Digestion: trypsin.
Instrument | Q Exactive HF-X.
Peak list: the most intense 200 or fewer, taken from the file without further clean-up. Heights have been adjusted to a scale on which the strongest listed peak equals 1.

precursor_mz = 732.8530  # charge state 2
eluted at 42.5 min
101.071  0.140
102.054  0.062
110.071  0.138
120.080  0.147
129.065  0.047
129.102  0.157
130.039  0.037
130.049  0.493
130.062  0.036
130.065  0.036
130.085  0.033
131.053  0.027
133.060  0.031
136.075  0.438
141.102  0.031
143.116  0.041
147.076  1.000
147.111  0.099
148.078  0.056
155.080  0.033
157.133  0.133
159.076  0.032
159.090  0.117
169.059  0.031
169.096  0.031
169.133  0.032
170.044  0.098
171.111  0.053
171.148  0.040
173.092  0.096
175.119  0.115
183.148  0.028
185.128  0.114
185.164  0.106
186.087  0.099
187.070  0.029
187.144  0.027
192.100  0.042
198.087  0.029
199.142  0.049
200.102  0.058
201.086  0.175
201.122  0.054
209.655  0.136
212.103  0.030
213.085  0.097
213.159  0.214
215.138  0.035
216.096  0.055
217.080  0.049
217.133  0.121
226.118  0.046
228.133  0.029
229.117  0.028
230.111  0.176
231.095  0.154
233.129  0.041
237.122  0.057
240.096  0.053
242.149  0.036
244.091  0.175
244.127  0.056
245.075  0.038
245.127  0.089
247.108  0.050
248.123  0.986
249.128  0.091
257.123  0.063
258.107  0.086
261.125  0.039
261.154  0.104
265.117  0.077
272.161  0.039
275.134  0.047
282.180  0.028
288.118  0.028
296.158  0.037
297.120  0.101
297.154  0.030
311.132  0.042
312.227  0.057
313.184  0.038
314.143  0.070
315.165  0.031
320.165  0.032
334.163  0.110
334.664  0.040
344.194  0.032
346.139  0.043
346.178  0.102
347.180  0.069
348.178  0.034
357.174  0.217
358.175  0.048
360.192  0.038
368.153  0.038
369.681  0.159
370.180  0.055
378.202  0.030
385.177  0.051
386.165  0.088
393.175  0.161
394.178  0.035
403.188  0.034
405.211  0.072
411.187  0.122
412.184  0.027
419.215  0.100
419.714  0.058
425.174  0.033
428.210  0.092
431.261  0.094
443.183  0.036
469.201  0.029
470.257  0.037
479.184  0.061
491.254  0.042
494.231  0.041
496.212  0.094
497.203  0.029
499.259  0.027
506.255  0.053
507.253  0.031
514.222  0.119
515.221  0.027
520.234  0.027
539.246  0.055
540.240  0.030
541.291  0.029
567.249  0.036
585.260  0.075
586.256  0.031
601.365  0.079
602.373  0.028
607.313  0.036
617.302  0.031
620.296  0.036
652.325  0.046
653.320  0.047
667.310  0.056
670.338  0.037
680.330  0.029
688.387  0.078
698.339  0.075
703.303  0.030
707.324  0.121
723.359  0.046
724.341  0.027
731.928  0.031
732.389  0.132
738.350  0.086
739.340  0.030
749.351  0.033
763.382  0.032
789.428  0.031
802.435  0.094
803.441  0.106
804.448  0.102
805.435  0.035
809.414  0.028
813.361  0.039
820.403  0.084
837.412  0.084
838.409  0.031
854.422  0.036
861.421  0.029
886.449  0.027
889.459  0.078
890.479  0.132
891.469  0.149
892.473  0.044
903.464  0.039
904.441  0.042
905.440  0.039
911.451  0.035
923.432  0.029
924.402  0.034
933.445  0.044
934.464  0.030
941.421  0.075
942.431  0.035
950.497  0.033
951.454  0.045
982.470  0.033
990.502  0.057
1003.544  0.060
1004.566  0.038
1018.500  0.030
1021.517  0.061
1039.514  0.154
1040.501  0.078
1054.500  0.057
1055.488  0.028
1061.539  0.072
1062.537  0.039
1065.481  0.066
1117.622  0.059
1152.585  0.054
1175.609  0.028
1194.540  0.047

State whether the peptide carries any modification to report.
No modifications to list.

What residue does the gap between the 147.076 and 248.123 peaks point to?
The match is threonine (T): gap 101.047, residue mass 101.048.

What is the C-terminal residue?
Glutamine [Q].

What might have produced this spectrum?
{"AEGQQALDQLYTQ": "near certain"}

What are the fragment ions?
101.071: immonium Q, 102.054: immonium E, 129.065: y(1)-H2O, 130.049: y(1)-NH3, 136.075: immonium Y, 147.076: y(1), 148.078: y(1) M+1, 157.133: int. AL-CO, 159.076: int. EG-CO, 169.059: int. EG-H2O, 173.092: a(2), 185.128: int. AL, 186.087: int. GQ, 187.070: int. EG, 200.102: int. QA, 201.086: b(2), 201.122: int. LD-CO, 216.096: int. DQ-CO, 229.117: int. LD, 230.111: a(3), 231.095: y(2)-NH3, 237.122: int. YT-CO, 240.096: b(3)-H2O, 242.149: int. QL, 244.091: int. DQ, 247.108: int. YT-H2O, 248.123: y(2), 249.128: y(2) M+1, 257.123: int. QQ, 258.107: b(3), 265.117: int. YT, 313.184: int. QAL, 314.143: int. GQQ, 357.174: int. LDQ, 358.175: int. LDQ M+1, 360.192: int. LYT-H2O, 368.153: b(4)-H2O, 378.202: int. LYT, 386.165: b(4), 393.175: y(3)-H2O, 394.178: y(3)-H2O M+1, 405.211: int. QLY, 411.187: y(3), 428.210: int. QALD, 443.183: int. EGQQ, 470.257: int. LDQL, 496.212: b(5)-H2O, 497.203: b(5)-NH3, 506.255: y(4)-H2O, 514.222: b(5), 515.221: b(5) M+1, 520.234: int. DQLY, 567.249: b(6)-H2O, 585.260: b(6), 652.325: y(5), 680.330: b(7)-H2O, 698.339: b(7), 724.341: precursor-NH3²⁺, 813.361: b(8), 924.402: b(9)-NH3, 941.421: b(9), 942.431: b(9) M+1, 1054.500: b(10)

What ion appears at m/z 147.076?
The peak at m/z 147.076 belongs to y(1), i.e. the last residue (Q), charge 1+.

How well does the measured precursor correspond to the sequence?
The calculated m/z equals 732.8519; accordingly, the error equals +1.5 ppm.

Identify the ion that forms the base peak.
For m/z 147.076, the assignment is y(1): the last residue (Q), charge 1+.